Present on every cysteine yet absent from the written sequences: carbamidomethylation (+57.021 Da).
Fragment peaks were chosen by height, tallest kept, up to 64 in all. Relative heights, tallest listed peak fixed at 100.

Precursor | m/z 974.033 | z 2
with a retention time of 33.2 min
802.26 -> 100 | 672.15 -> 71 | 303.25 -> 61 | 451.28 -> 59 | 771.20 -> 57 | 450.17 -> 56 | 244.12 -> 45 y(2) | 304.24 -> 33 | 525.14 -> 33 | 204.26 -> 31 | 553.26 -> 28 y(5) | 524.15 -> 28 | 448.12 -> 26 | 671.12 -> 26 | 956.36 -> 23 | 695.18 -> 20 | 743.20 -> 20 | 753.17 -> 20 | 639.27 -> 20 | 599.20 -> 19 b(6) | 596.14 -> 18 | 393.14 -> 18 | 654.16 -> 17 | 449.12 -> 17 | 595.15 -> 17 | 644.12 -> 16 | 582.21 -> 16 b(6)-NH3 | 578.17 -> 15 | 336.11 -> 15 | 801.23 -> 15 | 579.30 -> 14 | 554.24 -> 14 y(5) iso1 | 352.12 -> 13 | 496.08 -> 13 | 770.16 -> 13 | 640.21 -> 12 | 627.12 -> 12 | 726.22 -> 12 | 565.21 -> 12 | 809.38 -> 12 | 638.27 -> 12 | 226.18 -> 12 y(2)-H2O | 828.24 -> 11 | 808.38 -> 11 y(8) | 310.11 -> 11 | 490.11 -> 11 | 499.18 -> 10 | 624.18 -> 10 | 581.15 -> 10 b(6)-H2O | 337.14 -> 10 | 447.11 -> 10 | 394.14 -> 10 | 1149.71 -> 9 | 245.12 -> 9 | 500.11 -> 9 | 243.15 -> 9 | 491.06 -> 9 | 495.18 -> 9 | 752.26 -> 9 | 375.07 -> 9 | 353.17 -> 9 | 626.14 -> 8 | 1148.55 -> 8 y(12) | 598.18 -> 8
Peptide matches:
1. ALNKGDTVGVIAPASPPDPK: 90%
PTMs: none
Molecular formula: C86H143N23O28
Matched intensity: 13%
Bonds covered: 5 of 19
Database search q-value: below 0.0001
Protein: Probable murein peptide carboxypeptidase (ykfA, O34851)
Measured neutral mass: 1946.051 Da
Order taken from the database: A1-D6, T7-V8, G9-A12, P13-S15, P16-D18, P19-K20

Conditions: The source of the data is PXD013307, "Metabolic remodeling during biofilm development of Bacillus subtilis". Sample from Bacillus subtilis subsp. subtilis NCIB 3610 = ATCC 6051 = DSM 10. Proteolytic enzyme: trypsin. How were the ions fragmented? By HCD. Fragment m/z values are accurate only to about 0.5.